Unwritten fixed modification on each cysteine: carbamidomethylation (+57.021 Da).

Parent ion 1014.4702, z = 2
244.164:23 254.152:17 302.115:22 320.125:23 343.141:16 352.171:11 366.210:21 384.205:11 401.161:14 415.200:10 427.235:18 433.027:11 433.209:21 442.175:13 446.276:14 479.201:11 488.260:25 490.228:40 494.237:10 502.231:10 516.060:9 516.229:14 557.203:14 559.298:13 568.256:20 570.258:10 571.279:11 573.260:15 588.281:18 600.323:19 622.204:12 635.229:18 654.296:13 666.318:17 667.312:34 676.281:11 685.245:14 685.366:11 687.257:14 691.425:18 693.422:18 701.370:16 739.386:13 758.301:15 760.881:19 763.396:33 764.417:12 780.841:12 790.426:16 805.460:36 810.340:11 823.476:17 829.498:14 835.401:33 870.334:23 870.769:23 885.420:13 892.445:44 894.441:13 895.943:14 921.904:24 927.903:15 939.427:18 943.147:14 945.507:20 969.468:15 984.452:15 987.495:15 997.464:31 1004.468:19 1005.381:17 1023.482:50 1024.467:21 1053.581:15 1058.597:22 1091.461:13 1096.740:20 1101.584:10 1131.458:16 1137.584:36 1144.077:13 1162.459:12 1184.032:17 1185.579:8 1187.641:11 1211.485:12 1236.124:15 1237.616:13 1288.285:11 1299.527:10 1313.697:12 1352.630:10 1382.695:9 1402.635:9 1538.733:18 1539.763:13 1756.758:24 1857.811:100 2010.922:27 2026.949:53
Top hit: GITW[Dioxidation]GEDTLMEYLENPK
Estimated probability: 0.90
Calculated monoisotopic mass: 2026.9194 Da
Error: +3.2 ppm
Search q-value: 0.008
From protein: Cytochrome c, somatic (Cycs, P62897)
Location: 57-73
Measured neutral mass: 2026.926 Da
Peaks accounted for: 244.164 (y2), 254.152 (b3-18), 433.209 (internal-ITW[Dioxidation]), 490.228 (b4), 600.323 (y5), 676.281 (b6), 763.396 (y6), 892.445 (y7), 1023.482 (y8), 1237.616 (y10), 1352.630 (y11), 1538.733 (y13), 1756.758 (y14), 1857.811 (y15)

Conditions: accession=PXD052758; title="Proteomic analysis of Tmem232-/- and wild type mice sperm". Derived from Mus musculus. Sample details: material: sperm from caudal epididymis; time: 8 weeks old; multiplexed genotypes: Tmem232 knockout and wild type. Digestion of the proteins employed trypsin. The peptides were measured on timsTOF Pro. Note that fragments of known charge are reported as if singly charged.